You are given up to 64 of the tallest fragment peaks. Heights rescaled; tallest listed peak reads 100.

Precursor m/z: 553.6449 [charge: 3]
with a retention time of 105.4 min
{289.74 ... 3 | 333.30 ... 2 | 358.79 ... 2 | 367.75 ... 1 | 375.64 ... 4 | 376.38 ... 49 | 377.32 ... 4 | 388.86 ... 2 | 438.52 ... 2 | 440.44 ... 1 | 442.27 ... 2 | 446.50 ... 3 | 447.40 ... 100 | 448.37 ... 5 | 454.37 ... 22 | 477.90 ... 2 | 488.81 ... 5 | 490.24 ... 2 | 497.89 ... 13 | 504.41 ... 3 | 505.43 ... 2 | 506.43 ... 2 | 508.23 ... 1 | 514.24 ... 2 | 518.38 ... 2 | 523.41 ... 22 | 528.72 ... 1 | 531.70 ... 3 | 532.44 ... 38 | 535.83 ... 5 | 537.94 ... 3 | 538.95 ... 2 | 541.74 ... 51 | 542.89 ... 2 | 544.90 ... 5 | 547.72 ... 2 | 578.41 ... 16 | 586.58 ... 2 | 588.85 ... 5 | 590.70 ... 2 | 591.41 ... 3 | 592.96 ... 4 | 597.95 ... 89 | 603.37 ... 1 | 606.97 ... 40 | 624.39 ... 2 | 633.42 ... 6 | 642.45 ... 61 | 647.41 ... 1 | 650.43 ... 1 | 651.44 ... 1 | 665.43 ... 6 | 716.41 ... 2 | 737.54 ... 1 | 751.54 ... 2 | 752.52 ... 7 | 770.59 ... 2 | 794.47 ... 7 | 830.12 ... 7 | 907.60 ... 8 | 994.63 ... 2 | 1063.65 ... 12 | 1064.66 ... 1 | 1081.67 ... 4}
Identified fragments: y2 at 447.40, b10-H2O++ at 597.95, b11++ at 642.45, b9++ at 541.74, y1 at 376.38, b10++ at 606.97, b9-H2O++ at 532.44, b7++ at 454.37, y3 at 578.41, b8++ at 497.89, b9-H2O at 1063.65, b7 at 907.60, b6 at 794.47, y5 at 752.52, y4 at 665.43, y2 iso1 at 448.37, b8-H2O++ at 488.81, y1 iso1 at 377.32, b9 at 1081.67, y3++ at 289.74, b8 at 994.63, y4++ at 333.30, b9-H2O iso1 at 1064.66
First choice: [TMT6plex]-LYGSSGISSMAK[TMT6plex]
Reliability: 99%
Elemental formula: C67[13C]8H125N15[15N]2O22S
Calculated mass: 1657.9115 Da
Cleavages seen: 6 of 11
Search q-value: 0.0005
Organism: Homo sapiens
Observed mass: 1657.913 Da

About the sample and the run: organism=Homo sapiens. Sample conditions: run type: fraction series; strain: Jurkat; material: cells; health: T-cell acute lymphoblastic leukemia cell line; time: 4 hours; tmt channels: vehicle (DMSO) x3, ALV1 1 µM, ALV2 1 µM; fraction: 13. Peptides were produced with trypsin as the protease. Instrument and fragmentation method: Orbitrap Fusion Lumos, CID. MS2 resolution: low (0.5 m/z tolerance).